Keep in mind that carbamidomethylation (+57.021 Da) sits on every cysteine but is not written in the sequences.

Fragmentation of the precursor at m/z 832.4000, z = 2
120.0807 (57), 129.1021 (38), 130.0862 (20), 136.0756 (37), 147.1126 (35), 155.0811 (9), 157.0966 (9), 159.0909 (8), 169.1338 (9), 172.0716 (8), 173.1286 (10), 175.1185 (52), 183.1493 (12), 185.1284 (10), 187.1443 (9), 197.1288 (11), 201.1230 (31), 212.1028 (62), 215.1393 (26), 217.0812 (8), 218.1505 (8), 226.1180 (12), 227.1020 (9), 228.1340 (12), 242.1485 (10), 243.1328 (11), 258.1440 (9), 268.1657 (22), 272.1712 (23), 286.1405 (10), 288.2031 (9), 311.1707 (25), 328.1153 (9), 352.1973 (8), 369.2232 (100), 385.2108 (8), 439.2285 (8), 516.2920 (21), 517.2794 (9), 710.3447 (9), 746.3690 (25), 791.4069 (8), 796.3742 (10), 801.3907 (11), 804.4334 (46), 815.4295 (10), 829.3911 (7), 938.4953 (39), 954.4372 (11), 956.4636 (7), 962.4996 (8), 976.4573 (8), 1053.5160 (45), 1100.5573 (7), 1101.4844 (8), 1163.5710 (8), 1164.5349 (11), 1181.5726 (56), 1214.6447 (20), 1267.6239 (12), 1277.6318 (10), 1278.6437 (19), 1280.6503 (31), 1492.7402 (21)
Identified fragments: 175.1185 = y1, 272.1712 = y2, 369.2232 = y3, 516.2920 = y4, 938.4953 = y7, 1053.5160 = y8, 1181.5726 = y9, 1280.6503 = y10, 746.3690 = y12++, 172.0716 = b1, 352.1973 = y3-NH3, 1163.5710 = y9-H2O, 1164.5349 = y9-NH3, 212.1028 = internal PN, 228.1340 = internal VQ, 311.1707 = internal PNV, 439.2285 = internal PNVQ, 120.0807 = imm F
Top hit: (carb)-QPNVQDFQFFPPR as its M+1 isotope
Conf.: highly likely
PTMs: carbamylation on the N-terminus | Calculated mass: 1661.7950 Da | Observed mass: 1662.785 Da (M+1 peak) | Order not fixed by the main ion series: P2-N3, F7-F9

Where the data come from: The sample was obtained from Homo sapiens. The sample: run type: fraction series; strain: HEK293; material: cells; dose: 250 µg peptide; fraction: 01. Peptides were generated by digestion with trypsin. How were the ions fragmented? By HCD.